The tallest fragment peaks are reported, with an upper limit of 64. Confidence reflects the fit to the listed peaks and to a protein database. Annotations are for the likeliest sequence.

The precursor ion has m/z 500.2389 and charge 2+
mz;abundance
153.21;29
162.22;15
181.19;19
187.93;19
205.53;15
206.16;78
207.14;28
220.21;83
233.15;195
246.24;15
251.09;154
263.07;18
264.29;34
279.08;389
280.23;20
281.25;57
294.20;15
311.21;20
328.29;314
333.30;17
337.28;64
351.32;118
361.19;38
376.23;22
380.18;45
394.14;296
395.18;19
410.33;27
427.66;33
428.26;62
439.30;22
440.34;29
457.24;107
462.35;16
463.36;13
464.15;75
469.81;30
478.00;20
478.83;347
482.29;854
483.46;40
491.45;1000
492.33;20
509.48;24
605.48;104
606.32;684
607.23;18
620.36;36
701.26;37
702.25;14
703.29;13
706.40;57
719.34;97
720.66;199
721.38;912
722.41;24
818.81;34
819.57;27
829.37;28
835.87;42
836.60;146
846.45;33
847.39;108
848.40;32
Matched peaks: y1 +K(+6.02) at 153.21, y2 +Q at 281.25, y3 +V at 380.18, y5 +PE at 606.32, y6 +D at 721.38, y6++ at 361.19, y7 +D at 836.60, b2 +YD at 279.08, b3 +D at 394.14, b5 +PE at 620.36, b6 +V at 719.34, b7 +Q at 847.39, y2-NH3 at 264.29, b3-H2O at 376.23, b6-H2O at 701.26, b7-H2O at 829.37, a2 at 251.09, p-H2O++ at 491.45, b3 13C at 395.18, y5 13C at 607.23, b6-H2O 13C at 702.25, y6 13C at 722.41, b7 13C at 848.40
Top candidate: YDDPEVQK(+6.02), 99%
Precursor mass error: -2.0 ppm
Intensity explained: 56%
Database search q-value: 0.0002
Neutral mass: 998.463 Da
Residues the ladder does not order: P4-E5

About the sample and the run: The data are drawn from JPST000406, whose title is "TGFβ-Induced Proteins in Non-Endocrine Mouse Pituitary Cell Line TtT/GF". The sample was obtained from Mus musculus. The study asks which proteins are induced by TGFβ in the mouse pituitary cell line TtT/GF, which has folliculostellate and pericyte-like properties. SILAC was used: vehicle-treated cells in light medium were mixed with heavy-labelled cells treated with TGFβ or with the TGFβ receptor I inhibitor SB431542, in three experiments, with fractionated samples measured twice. Experimental condition: strain: TtT/GF; material: cultured cells; silac mix: vehicle (light) and SB431542 TGFβ receptor I inhibitor (heavy); fraction: fraction 1. Peptides were generated by digestion with trypsin. Acquisition was done on LTQ Orbitrap. Fragments were measured at unit resolution, so match them within 0.5 m/z.